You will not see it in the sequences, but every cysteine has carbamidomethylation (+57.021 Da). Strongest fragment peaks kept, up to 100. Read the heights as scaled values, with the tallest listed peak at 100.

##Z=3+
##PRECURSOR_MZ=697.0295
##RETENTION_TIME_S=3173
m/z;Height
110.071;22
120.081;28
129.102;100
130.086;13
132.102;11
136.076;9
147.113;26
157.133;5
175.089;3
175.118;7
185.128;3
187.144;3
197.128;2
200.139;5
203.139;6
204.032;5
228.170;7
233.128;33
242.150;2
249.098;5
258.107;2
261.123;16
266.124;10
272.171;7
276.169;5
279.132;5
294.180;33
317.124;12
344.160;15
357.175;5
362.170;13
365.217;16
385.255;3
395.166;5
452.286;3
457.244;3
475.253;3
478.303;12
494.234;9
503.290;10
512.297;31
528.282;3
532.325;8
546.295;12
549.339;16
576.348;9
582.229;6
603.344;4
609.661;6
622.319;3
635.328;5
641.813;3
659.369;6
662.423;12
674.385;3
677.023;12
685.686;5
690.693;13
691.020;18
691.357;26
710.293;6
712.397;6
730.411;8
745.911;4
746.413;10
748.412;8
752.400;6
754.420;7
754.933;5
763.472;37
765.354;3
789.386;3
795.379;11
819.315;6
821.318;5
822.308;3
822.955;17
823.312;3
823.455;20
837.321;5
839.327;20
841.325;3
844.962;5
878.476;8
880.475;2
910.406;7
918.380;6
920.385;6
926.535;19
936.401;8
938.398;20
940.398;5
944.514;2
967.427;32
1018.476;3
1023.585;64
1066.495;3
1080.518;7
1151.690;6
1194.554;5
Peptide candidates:
- [+43.0058]-CLQHQEVKPYTLALAFK	secure
Mods: carbamylation on the N-terminus
Taxon: Homo sapiens
Stretches of unproven order: C1-L2, E6-V7
Marked peaks:
  110.071 imm. H
  120.081 imm. F
  129.102 y1-H2O
  130.086 y1-NH3
  136.076 imm. Y
  147.113 y1
  157.133 internal LA-CO
  185.128 internal LA
  228.170 internal VK
  233.128 internal PY-CO
  242.150 internal LQ
  258.107 internal QE
  261.123 internal PY
  266.124 internal QH
  276.169 y2-H2O
  294.180 y2
  317.124 b2
  344.160 internal PYT-H2O
  357.175 internal QEV
  362.170 internal PYT
  365.217 y3
  395.166 internal HQE
  475.253 internal PYTL
  478.303 y4
  494.234 internal HQEV
  503.290 y9-H2O^2
  512.297 y9^2
  546.295 internal PYTLA
  549.339 y5
  576.348 y10^2
  662.423 y6
  691.020 precursor-H2O^3
  691.357 precursor-NH3^3
  710.293 b5
  745.911 y13-NH3^2
  754.420 y13^2
  763.472 y7
  822.308 b6-NH3
  822.955 y14^2
  823.312 b6-NH3 M+1
  823.455 y14^2 M+1
  878.476 y15-NH3^2
  926.535 y8
  938.398 b7
  1023.585 y9
  1066.495 b8
  1151.690 y10

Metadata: Biological source: Homo sapiens. The proteins had been digested by trypsin. The experiment used HCD for fragmentation.